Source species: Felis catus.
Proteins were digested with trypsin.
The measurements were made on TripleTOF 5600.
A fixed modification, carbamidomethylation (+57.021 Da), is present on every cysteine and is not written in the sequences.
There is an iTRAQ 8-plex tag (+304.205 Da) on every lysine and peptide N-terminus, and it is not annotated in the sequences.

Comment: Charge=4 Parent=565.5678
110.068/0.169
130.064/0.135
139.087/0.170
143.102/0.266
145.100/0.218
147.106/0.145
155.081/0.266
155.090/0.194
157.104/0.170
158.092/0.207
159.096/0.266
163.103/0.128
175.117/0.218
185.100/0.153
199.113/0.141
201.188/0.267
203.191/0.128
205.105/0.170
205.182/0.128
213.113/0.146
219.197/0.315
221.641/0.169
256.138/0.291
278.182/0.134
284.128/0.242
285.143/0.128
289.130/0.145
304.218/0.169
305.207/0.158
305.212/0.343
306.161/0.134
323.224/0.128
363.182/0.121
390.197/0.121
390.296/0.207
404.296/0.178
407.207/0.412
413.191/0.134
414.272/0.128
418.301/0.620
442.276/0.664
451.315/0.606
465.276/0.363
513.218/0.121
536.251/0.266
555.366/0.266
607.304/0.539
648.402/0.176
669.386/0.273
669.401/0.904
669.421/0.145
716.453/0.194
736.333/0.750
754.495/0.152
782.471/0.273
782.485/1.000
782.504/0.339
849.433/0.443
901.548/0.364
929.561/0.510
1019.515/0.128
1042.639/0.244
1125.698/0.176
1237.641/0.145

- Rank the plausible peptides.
  HLNLFLTPGLLEAETMR (very strong, 99%)

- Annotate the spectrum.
  y1+ = 175.117, y2+ = 306.161, y3+ = 407.207, y4+ = 536.251, y6+ = 736.333, y9+ = 1019.515, b1+ = 442.276, b1++ = 221.641, b2+ = 555.366, b2++ = 278.182, b3+ = 669.401, b4+ = 782.485, b5+ = 929.561, b5++ = 465.276, b6+ = 1042.639, y1-NH3+ = 158.092, y2-NH3+ = 289.130, a1+ = 414.272, a4+ = 754.495, tag ion = 305.212

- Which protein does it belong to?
  Inositol 1,4,5-trisphosphate receptor (ITPR2, A0ABI7Z502), residues 1298 to 1314.

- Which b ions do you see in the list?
  b1, b2, b3, b4, b5 and b6.

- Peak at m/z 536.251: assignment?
  m/z 536.251 is y4+: the last 4 residues (ETMR), charge 1+.